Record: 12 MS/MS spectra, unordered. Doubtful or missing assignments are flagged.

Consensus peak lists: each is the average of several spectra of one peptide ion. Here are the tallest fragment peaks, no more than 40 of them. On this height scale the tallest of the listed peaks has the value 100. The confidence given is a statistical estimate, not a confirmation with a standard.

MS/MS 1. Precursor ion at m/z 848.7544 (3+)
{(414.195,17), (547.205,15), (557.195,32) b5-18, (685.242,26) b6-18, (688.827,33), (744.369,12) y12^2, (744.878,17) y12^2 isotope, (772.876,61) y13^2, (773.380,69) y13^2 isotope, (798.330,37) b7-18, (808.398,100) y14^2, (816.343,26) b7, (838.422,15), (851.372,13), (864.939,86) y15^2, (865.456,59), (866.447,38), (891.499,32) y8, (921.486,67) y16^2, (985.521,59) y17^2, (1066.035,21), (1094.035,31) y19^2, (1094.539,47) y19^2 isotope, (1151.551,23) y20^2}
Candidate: ELDGC[+57.0215]QLLAGIWC[+57.0215]HGFTVAQLR (probable)
Mods: carbamidomethylation on C5 and carbamidomethylation on C13 | Elemental formula: C112H174N32O32S2 | Calculated mass: 2543.2413 Da | Bond coverage: 9 of 21 | Stretches of unproven order: E1-L2, G4-C5, I11-H14, G15-R22

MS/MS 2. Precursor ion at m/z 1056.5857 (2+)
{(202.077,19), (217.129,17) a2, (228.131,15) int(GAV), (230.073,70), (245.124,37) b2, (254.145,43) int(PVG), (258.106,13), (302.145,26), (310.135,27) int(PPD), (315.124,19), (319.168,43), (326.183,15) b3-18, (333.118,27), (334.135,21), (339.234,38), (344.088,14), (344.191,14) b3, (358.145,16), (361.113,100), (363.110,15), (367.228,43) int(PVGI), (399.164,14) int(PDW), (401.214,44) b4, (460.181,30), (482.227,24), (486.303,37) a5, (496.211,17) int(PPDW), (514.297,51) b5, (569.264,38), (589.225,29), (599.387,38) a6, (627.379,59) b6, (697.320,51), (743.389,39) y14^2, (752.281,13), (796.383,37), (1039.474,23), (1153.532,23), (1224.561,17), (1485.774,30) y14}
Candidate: FPVGILPPDWLAAGAVYLGR (probable)
Mods: none | Elemental formula: C103H154N24O24 | Calculated mass: 2111.1568 Da | Bond coverage: 5 of 19 | Stretches of unproven order: F1-P2, P7-R20

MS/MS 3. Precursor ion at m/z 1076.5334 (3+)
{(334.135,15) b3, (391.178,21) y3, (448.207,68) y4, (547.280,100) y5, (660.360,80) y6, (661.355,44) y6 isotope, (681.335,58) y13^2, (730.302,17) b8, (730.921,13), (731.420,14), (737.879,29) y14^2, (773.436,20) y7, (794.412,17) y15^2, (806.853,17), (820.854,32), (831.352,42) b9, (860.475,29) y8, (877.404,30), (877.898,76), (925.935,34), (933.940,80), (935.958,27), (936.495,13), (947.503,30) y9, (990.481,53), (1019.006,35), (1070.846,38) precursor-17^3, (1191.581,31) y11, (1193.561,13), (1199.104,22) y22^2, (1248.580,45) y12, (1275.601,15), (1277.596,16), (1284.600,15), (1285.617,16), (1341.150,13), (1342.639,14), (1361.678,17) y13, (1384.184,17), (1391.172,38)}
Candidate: GFEAGGPNTPSNIDPWLIIGDESSIIVGTDR (probable)
Mods: none | Elemental formula: C142H219N37O49 | Calculated mass: 3226.5782 Da | Bond coverage: 15 of 30 | Stretches of unproven order: G1-E3, A4-N8, P10-W16, D21-E22, T29-R31

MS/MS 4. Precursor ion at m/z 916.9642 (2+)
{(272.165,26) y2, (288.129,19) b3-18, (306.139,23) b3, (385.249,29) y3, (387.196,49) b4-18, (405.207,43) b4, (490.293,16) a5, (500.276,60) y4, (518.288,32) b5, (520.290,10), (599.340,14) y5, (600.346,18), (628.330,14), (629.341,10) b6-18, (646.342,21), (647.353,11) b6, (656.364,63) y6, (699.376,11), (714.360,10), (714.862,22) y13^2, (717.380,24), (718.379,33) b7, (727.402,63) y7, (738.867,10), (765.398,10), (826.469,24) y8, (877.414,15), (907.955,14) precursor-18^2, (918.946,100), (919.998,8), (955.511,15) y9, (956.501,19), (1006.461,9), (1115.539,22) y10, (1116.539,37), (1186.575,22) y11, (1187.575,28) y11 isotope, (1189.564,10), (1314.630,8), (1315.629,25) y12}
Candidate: GFTVLQ[+0.9840]AC[+57.0215]EVAGVDIPR (secure)
Mods: deamidation on Q6 and carbamidomethylation on C8 | Elemental formula: C80H129N21O26S | Calculated mass: 1831.9138 Da | Bond coverage: 13 of 16 | Stretches of unproven order: G1-T3, P16-R17

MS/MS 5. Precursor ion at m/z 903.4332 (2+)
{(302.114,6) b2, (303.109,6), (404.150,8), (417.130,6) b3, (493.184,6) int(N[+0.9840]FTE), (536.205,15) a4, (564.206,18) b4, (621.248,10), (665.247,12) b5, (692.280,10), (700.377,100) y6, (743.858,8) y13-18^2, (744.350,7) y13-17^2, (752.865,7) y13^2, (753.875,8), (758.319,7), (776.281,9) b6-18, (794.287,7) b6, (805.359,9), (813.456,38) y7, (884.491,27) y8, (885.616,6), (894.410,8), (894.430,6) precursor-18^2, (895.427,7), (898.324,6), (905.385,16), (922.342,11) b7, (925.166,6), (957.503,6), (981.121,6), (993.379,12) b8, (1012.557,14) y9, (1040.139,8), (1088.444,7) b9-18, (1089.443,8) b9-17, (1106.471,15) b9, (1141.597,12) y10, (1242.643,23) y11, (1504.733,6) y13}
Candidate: DWN[+0.9840]FTEQALPDDLIK (secure)
Mods: deamidation on N3 | Elemental formula: C82H120N18O28 | Calculated mass: 1804.8519 Da | Bond coverage: 8 of 14 | Stretches of unproven order: D1-W2, P10-K15

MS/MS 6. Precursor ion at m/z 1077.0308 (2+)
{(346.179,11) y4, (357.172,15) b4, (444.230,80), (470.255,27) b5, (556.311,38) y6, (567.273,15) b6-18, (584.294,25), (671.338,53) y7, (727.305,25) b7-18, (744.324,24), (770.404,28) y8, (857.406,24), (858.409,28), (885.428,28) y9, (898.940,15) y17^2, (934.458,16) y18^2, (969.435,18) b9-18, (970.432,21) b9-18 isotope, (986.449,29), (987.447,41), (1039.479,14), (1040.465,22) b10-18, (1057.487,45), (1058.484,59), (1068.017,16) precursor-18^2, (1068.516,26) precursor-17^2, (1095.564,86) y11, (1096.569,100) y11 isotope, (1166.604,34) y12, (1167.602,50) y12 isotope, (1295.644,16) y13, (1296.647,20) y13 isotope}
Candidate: EGVALN[+0.9840]C[+57.0215]LEAPLDVDIPGGGR (secure)
Mods: deamidation on N6 and carbamidomethylation on C7 | Elemental formula: C91H149N25O33S | Calculated mass: 2152.0470 Da | Bond coverage: 11 of 20 | Stretches of unproven order: E1-V3, N6-L8, P11-L12, I16-P17, G18-R21

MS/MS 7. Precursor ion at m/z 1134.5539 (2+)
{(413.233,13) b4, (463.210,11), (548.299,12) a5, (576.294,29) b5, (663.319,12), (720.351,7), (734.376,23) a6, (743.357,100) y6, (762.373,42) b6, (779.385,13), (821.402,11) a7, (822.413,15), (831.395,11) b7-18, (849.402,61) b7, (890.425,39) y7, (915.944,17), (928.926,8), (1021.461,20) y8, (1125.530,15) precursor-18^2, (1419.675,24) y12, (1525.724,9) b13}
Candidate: GLLEYWSPSTLMFPENEVR (probable)
Mods: none | Elemental formula: C104H154N24O31S | Calculated mass: 2267.0933 Da | Bond coverage: 7 of 18 | Stretches of unproven order: G1-E4, P8-L11, P14-R19

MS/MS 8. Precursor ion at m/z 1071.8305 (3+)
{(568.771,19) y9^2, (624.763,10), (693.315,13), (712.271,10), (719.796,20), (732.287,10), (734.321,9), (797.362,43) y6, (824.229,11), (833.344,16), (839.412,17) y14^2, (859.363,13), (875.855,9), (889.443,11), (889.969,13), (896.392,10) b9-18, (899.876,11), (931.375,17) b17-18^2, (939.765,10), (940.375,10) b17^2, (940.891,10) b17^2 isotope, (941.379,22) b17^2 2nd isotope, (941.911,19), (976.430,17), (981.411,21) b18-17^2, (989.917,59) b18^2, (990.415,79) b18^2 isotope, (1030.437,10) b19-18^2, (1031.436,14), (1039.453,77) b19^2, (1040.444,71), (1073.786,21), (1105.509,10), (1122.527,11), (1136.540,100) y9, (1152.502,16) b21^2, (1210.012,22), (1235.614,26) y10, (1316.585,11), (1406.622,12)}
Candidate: GLDGHGDVYEC[+57.0215]AYVQSQVVPELPFFAC[+57.0215]R (uncertain)

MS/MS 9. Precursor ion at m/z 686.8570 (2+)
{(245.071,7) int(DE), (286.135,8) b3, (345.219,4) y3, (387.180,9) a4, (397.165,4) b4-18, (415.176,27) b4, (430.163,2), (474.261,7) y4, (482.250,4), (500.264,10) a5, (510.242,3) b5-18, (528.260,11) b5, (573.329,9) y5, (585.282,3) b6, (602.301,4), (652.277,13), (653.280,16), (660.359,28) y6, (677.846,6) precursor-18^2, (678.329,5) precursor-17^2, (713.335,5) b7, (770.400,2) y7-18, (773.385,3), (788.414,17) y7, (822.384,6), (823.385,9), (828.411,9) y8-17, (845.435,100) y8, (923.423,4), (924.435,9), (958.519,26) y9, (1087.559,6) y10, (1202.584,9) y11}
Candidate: GIDEIGQSVEAVR (secure)
Mods: none | Elemental formula: C57H97N17O22 | Calculated mass: 1371.6994 Da | Bond coverage: 9 of 12 | Stretches of unproven order: G1-I2, A11-R13

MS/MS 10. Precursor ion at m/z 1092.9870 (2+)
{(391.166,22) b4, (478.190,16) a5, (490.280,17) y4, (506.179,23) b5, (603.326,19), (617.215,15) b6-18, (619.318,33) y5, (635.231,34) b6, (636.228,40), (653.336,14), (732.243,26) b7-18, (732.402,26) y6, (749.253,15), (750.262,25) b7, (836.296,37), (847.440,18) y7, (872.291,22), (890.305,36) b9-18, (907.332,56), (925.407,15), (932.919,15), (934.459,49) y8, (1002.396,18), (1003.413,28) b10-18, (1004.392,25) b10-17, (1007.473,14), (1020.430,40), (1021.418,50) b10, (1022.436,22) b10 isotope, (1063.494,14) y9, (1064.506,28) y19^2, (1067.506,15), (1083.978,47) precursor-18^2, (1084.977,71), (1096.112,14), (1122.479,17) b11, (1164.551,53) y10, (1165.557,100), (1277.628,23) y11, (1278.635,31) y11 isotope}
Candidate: GDFADEN[+0.9840]SAITESDIEETLK (secure)
Mods: deamidation on N7 | Elemental formula: C91H141N21O41 | Calculated mass: 2183.9594 Da | Bond coverage: 13 of 19 | Stretches of unproven order: D2-A4, S8-A9, E17-K20

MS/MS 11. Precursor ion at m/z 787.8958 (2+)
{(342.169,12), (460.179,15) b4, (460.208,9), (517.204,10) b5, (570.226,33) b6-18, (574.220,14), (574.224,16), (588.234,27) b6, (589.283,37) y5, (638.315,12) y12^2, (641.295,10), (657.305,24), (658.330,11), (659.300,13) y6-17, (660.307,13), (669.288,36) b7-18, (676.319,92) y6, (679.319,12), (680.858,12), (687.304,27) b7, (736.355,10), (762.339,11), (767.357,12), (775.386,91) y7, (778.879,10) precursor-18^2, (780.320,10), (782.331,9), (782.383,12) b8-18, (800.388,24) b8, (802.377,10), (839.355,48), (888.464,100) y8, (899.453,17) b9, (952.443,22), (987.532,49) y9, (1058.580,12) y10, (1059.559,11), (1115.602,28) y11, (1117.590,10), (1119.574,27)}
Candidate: ELGC[+57.0215]GAVLVSGN[+0.9840]ELR (secure)
Mods: carbamidomethylation on C4 and deamidation on N12 | Elemental formula: C65H111N19O24S | Calculated mass: 1573.7770 Da | Bond coverage: 8 of 14 | Stretches of unproven order: E1-G3, G11-R15

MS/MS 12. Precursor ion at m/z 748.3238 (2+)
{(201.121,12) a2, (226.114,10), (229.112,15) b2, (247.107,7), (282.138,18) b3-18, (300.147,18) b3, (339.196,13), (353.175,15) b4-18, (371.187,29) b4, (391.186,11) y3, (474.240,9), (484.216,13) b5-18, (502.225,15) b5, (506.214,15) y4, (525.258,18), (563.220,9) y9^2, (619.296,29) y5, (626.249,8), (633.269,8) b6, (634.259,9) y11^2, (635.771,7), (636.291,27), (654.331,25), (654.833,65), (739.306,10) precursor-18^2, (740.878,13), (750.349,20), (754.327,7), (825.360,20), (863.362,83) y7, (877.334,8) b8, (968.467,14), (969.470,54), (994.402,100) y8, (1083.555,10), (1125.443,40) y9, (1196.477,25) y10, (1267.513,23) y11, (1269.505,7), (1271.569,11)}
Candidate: EVAAMMDELDTDR (secure)
Mods: none | Elemental formula: C59H98N16O25S2 | Calculated mass: 1494.6330 Da | Bond coverage: 8 of 12 | Stretches of unproven order: E1-V2, D7-E8, T11-R13

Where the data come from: Organism: Zea mays. Note that fragmentation was by CID.